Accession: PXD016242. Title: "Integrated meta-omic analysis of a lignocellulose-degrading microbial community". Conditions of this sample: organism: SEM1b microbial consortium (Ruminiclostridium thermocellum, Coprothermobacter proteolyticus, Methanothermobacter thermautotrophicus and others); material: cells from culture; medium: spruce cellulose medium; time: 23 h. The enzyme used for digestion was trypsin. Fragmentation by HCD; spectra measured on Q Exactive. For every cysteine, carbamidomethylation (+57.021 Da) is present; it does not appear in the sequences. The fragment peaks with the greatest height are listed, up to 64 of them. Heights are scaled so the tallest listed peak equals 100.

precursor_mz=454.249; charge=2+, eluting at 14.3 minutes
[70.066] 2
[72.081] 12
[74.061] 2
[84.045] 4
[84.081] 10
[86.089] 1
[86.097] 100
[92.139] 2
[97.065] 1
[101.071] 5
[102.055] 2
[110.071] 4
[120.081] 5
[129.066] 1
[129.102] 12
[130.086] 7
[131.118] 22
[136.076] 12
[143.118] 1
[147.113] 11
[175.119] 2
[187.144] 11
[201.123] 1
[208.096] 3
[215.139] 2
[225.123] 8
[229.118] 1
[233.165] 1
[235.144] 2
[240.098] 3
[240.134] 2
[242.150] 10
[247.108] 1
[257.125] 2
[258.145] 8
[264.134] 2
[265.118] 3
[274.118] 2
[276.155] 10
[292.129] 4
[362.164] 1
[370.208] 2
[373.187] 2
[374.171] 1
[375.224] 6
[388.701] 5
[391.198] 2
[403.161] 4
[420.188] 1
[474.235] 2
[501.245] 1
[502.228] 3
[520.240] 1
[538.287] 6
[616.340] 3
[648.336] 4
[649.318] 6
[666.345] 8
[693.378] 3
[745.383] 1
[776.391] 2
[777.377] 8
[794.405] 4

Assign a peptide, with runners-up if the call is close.
LQQYVEK (0.99)

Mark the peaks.
y1 (147.113); y2 (276.155); y3 (375.224); y4 (538.287); y5 (666.345); y6 (794.405); b2 (242.150); b3 (370.208); y1-18 (129.102); y1-17 (130.086); y2-18 (258.145); y5-18 (648.336); y5-17 (649.318); y6-18 (776.391); y6-17 (777.377); y6-18(2+) (388.701); b2-17 (225.123); int. VE-28 (201.123); int. VE (229.118); int. QQ (257.125); int. QY-28 (264.134); int. QY (292.129); int. QYV (391.198); int. QQY (420.188); int. QYVE (520.240); imm(V) (72.081); imm(E-18) (84.045); imm(K-17) (84.081); imm(L/I) (86.097); imm(Q) (101.071); imm(E) (102.055); imm(Y) (136.076)

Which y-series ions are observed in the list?
y1, y2, y3, y4, y5 and y6.